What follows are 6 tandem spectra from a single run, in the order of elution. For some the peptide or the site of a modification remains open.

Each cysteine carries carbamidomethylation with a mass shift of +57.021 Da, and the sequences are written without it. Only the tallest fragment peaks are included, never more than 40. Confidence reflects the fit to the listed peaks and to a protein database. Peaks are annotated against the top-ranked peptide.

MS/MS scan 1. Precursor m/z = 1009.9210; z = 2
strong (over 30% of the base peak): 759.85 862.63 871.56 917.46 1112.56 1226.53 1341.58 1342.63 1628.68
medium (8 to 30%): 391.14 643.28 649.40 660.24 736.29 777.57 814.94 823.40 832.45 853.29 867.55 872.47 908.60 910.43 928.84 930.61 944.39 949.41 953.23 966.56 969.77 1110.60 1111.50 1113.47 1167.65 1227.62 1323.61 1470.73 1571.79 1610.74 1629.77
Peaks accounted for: 649.40 [y6], 736.29 [y7 +S], 823.40 [y8 +S], 910.43 [y9 +S], 1111.50 [y11 +NS], 1226.53 [y12 +N(deam)], 1341.58 [y13 +N(deam)], 1470.73 [y14 +E], 1571.79 [y15 +T], 1628.68 [y16 +G], 814.94 [y16^2], 871.56 [y17^2 +L], 953.23 [y18^2 +Y], 391.14 [b3 +NYL], 1323.61 [y13-H2O], 777.57 [y15-H2O^2], 1610.74 [y16-H2O], 862.63 [y17-H2O^2], 660.24 [b6-H2O], 1227.62 [y12 isotope], 1342.63 [y13 isotope], 1629.77 [y16 isotope]
What it could be:
  NYLGTEN(deam)N(deam)NSSSSSGTEQK (prob. 70%)
  NYLGTENN(deam)N(deam)SSSSSGTEQK (prob. 15%)
  NYLGTEN(deam)NN(deam)SSSSSGTEQK (prob. 10%)
Source protein: P146 adhesin like-protein, p97 paralog (p146, Q5ZZM3)
Protein positions: 983-1001
Observed mass: 2017.827 Da

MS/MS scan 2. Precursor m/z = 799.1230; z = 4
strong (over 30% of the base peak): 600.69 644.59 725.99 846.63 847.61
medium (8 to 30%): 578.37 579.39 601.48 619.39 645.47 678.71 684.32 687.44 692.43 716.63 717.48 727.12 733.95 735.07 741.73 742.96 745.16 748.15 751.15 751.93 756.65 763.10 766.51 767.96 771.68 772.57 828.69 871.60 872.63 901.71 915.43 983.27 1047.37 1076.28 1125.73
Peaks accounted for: 578.37 [y5], 915.43 [y8 +HSL], 600.69 [y11^2 +PST], 644.59 [y12^2 +S], 725.99 [y13^2 +Y], 846.63 [y15^2 +IQ], 1125.73 [y20^2], 751.93 [b13^2], 872.63 [b15^2 +IQ], 684.32 [b6-H2O]
What it could be:
  SKLEN(deam)ENQSDNNQIQYSPSTHSLTTNSR (prob. 15%)
  SKLENENQSDNNQIQYSPSTHSLTTNSR via the M+1 peak (prob. 15%)
  SKLENEN(deam)QSDNNQIQYSPSTHSLTTNSR (prob. 15%)
  SKLENENQSDN(deam)NQIQYSPSTHSLTTNSR (prob. 10%)
Observed mass: 3192.463 Da

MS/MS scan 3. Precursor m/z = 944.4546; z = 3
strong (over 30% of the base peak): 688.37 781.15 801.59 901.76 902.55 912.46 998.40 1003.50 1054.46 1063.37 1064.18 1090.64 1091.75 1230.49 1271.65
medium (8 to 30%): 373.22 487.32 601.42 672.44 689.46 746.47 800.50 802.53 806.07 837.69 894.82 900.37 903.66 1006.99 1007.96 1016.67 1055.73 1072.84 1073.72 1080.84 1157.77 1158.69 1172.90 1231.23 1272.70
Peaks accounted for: 373.22 [y3 +PEK], 487.32 [y4 +N], 601.42 [y5 +N], 688.37 [y6 +S], 801.59 [y7 +I], 902.55 [y8 +T], 1003.50 [y9 +T], 1090.64 [y10 +S], 781.15 [y14^2], 837.69 [y15^2 +I], 901.76 [y16^2 +Q], 1016.67 [y18^2 +ET], 1080.84 [y19^2 +Q], 672.44 [b6], 800.50 [b7 +Q], 1158.69 [b10 +ETQ], 1271.65 [b11 +I], 1072.84 [b19^2], 1230.49 [b22^2 +SNN], 912.46 [b8-NH3], 806.07 [b14-H2O^2], 689.46 [y6 isotope], 802.53 [y7 isotope], 903.66 [y8 isotope], 1091.75 [y10 isotope], 1272.70 [b11 isotope]
What it could be:
  N(deam)LENSLQETQINQDISTTISNNPEK (prob. 70%)
  NLEN(deam)SLQETQINQDISTTISNNPEK (prob. 20%)
Source protein: ATPase dynein-related AAA domain-containing protein (mhp696, Q5ZZL2)
Protein positions: 291-315
Observed mass: 2830.342 Da

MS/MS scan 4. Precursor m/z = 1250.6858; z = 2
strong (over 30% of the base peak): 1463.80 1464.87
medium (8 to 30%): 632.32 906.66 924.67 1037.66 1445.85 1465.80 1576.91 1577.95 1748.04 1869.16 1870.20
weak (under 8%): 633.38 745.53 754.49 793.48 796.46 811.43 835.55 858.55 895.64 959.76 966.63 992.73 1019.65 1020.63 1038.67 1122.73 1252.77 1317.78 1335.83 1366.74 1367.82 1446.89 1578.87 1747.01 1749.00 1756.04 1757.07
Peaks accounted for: 632.32 [y6], 745.53 [y7 +L], 858.55 [y8 +L], 959.76 [y9 +T], 1122.73 [y10 +Y], 1366.74 [y12 +N(deam)E], 1463.80 [y13 +P], 1576.91 [y14 +L], 1747.01 [y16 +GL], 754.49 [b8], 811.43 [b9 +G], 924.67 [b10 +L], 1037.66 [b11 +L], 1756.04 [b17], 1869.16 [b18 +L], 1445.85 [y13-H2O], 793.48 [b9-H2O], 906.66 [b10-H2O], 1019.65 [b11-H2O], 633.38 [y6 isotope], 1038.67 [b11 isotope], 1367.82 [y12 isotope], 1446.89 [y13-H2O isotope], 1464.87 [y13 isotope], 1577.95 [y14 isotope], 1757.07 [b17 isotope], 1870.20 [b18 isotope]
What it could be:
  LLAASGLQGLLPN(deam)EYTLLPVSSDK (prob. 80%)
Observed mass: 2499.357 Da

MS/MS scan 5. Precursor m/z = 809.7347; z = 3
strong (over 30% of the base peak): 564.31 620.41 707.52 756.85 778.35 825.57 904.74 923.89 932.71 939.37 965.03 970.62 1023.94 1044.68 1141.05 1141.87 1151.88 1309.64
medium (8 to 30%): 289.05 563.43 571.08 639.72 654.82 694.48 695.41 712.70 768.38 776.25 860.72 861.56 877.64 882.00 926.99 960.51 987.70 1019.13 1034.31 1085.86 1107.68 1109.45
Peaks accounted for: 563.43 [y5], 620.41 [y6 +G], 707.52 [y7 +S], 778.35 [y8 +A], 877.64 [y9 +V], 932.71 [y18^2], 564.31 [b5], 1109.45 [b10], 1309.64 [b12 +EA], 825.57 [b15^2 +LQV], 904.74 [b17^2 +AS], 1034.31 [b20^2 +GMA], 1141.05 [b22^2 +LT], 987.70 [y10-H2O], 776.25 [b14^2 or b7]
What it could be:
  MLTFAPN(deam)FGEEALQVASGMALTK (prob. 80%)
Observed mass: 2426.182 Da

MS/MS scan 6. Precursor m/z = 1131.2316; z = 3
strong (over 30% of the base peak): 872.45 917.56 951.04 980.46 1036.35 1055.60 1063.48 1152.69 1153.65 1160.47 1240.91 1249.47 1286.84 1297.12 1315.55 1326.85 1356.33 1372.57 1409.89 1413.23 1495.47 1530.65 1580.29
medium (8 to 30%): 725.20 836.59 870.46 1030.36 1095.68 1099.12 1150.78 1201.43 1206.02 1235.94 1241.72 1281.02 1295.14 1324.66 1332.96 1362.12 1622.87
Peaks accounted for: 980.46 [y9], 1095.68 [y10 +D], 1152.69 [y11 +G], 1326.85 [y23^2], 836.59 [b7], 1063.48 [b17^2], 1206.02 [b20^2 +LGD], 1249.47 [b21^2 +S], 1622.87 [b28^2], 1099.12 [y19-H2O^2], 1153.65 [y11 isotope]
What it could be:
  SYNFINPDKPHYEMLEFLGDSVINYAVSK via the M+1 peak (prob. 90%)
PTMs: none
Elemental formula: C156H228N36O47S
Source protein: Ribonuclease 3 (rnc, A0A223MAM7)
Protein positions: 32-60
Observed mass: 3390.673 Da (M+1 peak)
Stretches of unproven order: S1-N6, D8-F17, V22-S28

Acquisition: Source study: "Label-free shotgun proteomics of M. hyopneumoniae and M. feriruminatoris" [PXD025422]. The study's record names Mesomycoplasma hyopneumoniae 232 and Mycoplasma feriruminatoris. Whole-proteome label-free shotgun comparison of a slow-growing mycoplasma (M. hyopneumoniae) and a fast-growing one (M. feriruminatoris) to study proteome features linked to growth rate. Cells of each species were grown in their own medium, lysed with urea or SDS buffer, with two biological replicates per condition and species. Washed cell pellets lysed in urea or SDS (FASP) buffer, reduced, alkylated, digested with Lys-C then trypsin, C18 desalted; nanoLC C18 120 min gradient on LTQ-Orbitrap Velos Pro, positive DDA top-20 CID. The sample: strain: 232; material: cells; medium: Hayflick medium without glucose with 0.5% sodium pyruvate; time: 48 h growth. Enzyme used for proteolysis: trypsin. Peptides were fragmented with CID and the spectra were recorded on LTQ Orbitrap Velos. Low-resolution MS/MS; allow 0.5 m/z on fragment masses.